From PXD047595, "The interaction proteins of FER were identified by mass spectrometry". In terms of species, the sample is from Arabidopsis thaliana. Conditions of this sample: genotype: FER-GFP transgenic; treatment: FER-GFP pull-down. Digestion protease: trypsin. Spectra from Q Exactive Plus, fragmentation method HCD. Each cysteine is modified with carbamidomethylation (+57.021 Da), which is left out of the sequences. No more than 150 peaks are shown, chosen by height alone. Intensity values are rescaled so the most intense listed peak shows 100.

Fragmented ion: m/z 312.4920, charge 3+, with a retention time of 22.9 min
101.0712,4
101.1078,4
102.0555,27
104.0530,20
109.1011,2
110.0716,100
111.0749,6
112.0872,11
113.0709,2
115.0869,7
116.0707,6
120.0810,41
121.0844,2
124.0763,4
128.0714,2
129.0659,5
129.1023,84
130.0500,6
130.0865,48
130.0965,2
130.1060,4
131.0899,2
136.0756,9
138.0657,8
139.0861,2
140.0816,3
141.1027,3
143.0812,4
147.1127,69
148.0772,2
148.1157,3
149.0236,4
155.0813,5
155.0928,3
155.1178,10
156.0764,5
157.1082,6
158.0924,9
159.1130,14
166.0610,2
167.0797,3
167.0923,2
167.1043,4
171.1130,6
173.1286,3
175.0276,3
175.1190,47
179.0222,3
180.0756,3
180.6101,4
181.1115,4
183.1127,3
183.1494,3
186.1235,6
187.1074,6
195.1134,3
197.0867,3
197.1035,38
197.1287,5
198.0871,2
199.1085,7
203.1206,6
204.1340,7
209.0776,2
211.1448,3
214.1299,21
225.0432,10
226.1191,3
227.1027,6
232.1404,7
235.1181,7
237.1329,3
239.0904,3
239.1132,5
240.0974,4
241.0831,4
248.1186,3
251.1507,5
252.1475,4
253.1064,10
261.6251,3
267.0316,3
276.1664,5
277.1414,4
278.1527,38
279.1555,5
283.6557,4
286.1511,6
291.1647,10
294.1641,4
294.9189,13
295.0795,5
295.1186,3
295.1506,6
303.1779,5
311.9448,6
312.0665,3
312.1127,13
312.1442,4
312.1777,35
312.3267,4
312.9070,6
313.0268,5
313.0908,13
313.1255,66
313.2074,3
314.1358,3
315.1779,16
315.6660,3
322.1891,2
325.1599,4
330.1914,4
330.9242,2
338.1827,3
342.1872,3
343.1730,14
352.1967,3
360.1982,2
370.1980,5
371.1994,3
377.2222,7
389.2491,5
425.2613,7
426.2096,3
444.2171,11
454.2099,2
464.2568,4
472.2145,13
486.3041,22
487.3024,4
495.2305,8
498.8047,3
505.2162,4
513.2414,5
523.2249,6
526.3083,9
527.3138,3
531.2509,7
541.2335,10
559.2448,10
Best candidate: GREESVMK
Est. probability: 99%
PTMs: none
Molecular formula: C37H66N12O14S
Monoisotopic mass: 934.4542 Da
Precursor mass error: -0.0 ppm
Bonds covered: 6 of 7
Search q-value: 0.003
Neutral mass: 934.454 Da
Specificity: one end was not made by the enzyme
Order taken from the database: G1-R2
Peak labels:
- 101.11: Imm-K
- 102.06: Imm-E
- 104.05: Imm-M
- 112.09: Imm-R-NH3
- 129.10: y1-H2O
- 130.09: y1-NH3
- 131.09: y1-NH3 13C
- 147.11: y1
- 148.12: y1 13C
- 197.10: b2-NH3
- 214.13: b2
- 278.15: y2
- 279.16: y2 13C
- 315.18: a3
- 325.16: b3-H2O
- 343.17: b3
- 360.20: y3-NH3
- 377.22: y3
- 444.22: a4
- 454.21: b4-H2O
- 464.26: y4
- 472.21: b4
- 531.25: a5
- 541.23: b5-H2O
- 559.24: b5